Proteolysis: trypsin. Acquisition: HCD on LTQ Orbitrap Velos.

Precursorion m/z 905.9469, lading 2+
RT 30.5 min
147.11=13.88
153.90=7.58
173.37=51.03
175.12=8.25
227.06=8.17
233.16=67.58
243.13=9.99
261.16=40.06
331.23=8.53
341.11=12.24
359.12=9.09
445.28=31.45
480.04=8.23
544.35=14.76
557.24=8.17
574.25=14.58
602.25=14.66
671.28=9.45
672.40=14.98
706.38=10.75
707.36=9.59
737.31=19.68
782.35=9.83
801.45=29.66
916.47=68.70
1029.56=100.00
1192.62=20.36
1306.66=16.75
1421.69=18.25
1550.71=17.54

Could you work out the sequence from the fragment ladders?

Converting the precursor at m/z 905.9469 (2+) to neutral mass gives 1809.879 Da.

The y series goes from the C-terminus, and its starting value is water plus a proton (19.018):
y1 147.11: +128.09 = K
y3 331.23: +184.12 = possibly A + L/I (order not shown)
y4 445.28: +114.05 = N
y5 544.35: +99.07 = V
y6 672.40: +128.05 = Q
y7 801.45: +129.05 = E
y8 916.47: +115.02 = D
y9 1029.56: +113.09 = L/I
y10 1192.62: +163.06 = Y
y11 1306.66: +114.04 = N
y12 1421.69: +115.03 = D
y13 1550.71: +129.02 = E
Last y ion to whole peptide (MH+): 260.18 = a gap of unknown composition

Sequence with mass gaps: (260.18 Da)EDNYLDEQVN(184.12 Da)K. L is written for L/I.

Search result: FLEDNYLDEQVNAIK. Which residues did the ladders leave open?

The gap of 260.18 is FL, calculated 260.152.
The gap of 184.12 is AI, calculated 184.121.
The whole peptide comes to 1809.878 Da, against 1809.879 measured.

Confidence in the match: very strong
Marked peaks: y1 = 147.11; a2 = 233.16; LE internal = 243.13; b2 = 261.16; y3 = 331.23; EDN-H2O internal = 341.11; EDN internal = 359.12; y4 = 445.28; y5 = 544.35; b5-NH3 = 602.25; y6 = 672.40; y7 = 801.45; y8 = 916.47; y9 = 1029.56; y10 = 1192.62; y11 = 1306.66; y12 = 1421.69; y13 = 1550.71